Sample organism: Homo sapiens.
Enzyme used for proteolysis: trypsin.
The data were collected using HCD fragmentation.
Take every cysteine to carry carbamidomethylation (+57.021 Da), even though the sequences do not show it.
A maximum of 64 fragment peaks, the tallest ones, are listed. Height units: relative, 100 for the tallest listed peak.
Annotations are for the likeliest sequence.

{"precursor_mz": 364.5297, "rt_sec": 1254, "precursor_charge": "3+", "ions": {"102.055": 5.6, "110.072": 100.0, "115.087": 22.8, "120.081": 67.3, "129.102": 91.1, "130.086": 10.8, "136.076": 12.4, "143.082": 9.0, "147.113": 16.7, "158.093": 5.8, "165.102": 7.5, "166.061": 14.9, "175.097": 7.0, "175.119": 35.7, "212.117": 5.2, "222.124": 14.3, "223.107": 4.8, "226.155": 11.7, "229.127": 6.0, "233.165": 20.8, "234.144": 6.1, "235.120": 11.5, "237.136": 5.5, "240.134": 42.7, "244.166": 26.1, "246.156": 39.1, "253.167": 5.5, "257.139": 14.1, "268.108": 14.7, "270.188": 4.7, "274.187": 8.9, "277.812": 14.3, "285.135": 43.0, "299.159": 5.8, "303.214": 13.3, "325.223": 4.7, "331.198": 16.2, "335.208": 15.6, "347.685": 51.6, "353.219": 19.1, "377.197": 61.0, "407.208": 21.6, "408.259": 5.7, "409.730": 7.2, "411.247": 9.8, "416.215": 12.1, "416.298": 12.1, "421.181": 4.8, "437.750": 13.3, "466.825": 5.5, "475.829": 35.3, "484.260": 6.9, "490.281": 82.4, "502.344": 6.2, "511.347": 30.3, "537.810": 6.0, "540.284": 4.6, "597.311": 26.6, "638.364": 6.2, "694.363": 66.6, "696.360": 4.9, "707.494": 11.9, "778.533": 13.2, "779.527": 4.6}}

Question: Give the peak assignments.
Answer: 175.119: y(1), 274.187: y(2), 411.247: y(3), 540.284: y(4), 597.311: y(5), 299.159: y(5)++, 694.363: y(6), 347.685: y(6)++, 416.215: y(7)++, 277.812: y(7)+++, 158.093: y(1)-NH3, 407.208: y(7)-H2O++, 233.165: a(2), 421.181: HPGE internal, 102.055: imm. E, 110.072: imm. H, 120.081: imm. F

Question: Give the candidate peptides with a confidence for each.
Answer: {"LFHPGEHVR": "99%"}